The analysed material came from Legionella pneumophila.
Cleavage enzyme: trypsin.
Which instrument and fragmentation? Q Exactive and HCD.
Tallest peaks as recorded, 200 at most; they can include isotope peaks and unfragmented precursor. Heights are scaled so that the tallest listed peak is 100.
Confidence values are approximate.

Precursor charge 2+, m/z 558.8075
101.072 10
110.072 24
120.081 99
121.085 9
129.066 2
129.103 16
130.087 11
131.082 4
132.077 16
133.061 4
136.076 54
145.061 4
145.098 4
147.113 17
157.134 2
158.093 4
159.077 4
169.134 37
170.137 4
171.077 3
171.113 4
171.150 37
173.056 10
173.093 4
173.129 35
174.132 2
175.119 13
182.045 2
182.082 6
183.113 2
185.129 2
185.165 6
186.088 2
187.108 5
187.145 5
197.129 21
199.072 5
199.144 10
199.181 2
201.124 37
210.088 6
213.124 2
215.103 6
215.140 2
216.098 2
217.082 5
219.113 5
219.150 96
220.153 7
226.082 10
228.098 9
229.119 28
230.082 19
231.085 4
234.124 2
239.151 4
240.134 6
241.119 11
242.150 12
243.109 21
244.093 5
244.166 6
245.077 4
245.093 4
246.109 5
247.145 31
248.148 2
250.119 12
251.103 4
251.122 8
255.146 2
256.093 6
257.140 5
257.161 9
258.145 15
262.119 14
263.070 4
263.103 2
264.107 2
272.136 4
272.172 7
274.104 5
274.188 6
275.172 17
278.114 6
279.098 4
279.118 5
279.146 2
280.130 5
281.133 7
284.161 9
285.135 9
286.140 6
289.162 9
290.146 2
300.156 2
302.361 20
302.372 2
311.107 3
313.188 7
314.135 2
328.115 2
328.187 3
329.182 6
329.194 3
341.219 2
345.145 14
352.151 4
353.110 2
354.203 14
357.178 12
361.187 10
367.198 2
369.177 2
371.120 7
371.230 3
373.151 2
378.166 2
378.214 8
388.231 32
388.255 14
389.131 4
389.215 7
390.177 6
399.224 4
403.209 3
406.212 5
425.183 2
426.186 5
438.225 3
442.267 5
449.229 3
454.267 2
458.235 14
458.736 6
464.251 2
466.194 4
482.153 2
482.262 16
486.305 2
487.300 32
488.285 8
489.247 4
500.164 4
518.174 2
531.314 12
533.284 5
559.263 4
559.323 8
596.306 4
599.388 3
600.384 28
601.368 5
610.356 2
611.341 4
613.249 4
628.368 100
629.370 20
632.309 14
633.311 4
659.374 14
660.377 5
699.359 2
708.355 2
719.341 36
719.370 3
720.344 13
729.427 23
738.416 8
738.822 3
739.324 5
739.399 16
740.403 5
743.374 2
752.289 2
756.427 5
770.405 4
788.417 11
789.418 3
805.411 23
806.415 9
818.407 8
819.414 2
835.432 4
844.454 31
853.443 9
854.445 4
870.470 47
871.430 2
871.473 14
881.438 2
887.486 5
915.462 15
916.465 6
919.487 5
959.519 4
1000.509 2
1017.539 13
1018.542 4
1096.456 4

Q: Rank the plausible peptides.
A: VFNQPE[+14.0157]IQK
Reliability: very likely
Alternatives: nothing close

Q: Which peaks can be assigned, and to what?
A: {"628.368": "y5", "120.081": "immonium F", "219.150": "a2", "870.470": "y7", "247.145": "b2", "629.370": "y5 iso1", "275.172": "y2", "147.113": "y1", "129.103": "y1-H2O", "739.399": "y6-NH3", "482.262": "int QPE[+14.0157]I", "258.145": "y2-NH3", "354.203": "int PE[+14.0157]I", "871.473": "y7 iso1", "388.255": "y3", "1017.539": "y8", "531.314": "y4", "130.087": "y1-NH3", "361.187": "b3", "101.072": "immonium Q", "257.161": "y2-H2O", "121.085": "immonium F iso1", "853.443": "y7-NH3", "738.416": "y6-H2O", "220.153": "a2 iso1", "390.177": "int FNQ", "756.427": "y6", "740.403": "y6-NH3 iso1", "1018.542": "y8 iso1", "611.341": "y5-NH3", "489.247": "b4", "854.445": "y7-NH3 iso1", "371.230": "y3-NH3", "610.356": "y5-H2O", "1000.509": "y8-NH3", "369.177": "int QPE[+14.0157]", "248.148": "b2 iso1"}